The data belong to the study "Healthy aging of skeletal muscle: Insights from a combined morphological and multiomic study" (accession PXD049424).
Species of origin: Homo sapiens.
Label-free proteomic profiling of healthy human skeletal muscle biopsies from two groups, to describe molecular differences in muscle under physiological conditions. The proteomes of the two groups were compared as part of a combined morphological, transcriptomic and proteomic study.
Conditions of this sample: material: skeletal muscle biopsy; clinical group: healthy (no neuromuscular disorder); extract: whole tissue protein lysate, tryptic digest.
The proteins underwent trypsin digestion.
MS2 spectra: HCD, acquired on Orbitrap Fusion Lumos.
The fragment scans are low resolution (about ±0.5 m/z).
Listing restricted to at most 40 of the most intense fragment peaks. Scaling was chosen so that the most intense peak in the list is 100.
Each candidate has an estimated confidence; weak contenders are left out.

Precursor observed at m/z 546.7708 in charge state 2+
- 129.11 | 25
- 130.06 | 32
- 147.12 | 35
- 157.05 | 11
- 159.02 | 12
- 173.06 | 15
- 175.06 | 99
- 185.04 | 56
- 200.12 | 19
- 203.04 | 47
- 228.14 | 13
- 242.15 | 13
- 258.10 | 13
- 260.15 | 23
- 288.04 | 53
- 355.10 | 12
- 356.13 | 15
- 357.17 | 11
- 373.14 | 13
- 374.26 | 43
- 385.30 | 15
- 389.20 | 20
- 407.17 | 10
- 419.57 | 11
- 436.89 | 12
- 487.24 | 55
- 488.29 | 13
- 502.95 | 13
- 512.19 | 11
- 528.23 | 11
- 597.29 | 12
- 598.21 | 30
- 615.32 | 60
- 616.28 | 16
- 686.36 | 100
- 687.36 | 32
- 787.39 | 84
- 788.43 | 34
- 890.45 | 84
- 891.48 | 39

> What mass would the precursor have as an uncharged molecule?
Neutral mass: 1091.527 Da; formula: (m/z − 1.00728) × 2.

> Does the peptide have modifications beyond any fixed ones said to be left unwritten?
No modifications to list.

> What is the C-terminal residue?
Lysine, i.e. K.

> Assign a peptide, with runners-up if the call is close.
- DSCTAQLNIK - 0.99

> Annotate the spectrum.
{"129.11": "y1-H2O", "130.06": "y1-NH3", "147.12": "y1", "175.06": "a2", "185.04": "b2-H2O", "203.04": "b2", "242.15": "y2-H2O", "260.15": "y2", "288.04": "b3-H2O", "356.13": "y3-H2O", "374.26": "y3", "385.30": "y7-H2O++", "389.20": "b4-H2O", "407.17": "b4", "436.89": "y8-H2O++", "487.24": "y4", "488.29": "y4 13C", "597.29": "y5-H2O", "615.32": "y5", "616.28": "y5 13C", "686.36": "y6", "687.36": "y6 13C", "787.39": "y7", "788.43": "y7 13C", "890.45": "y8", "891.48": "y8 13C"}

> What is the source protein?
Titin (TTN, Q8WZ42), residues 9161 to 9170.

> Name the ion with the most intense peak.
The identity of the m/z 686.36 peak is y6: the last 6 residues (AQLNIK), charge 1+.

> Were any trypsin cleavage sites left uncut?
No.

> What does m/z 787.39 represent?
m/z 787.39 represents y7, namely the last 7 residues (TAQLNIK), charge 1+.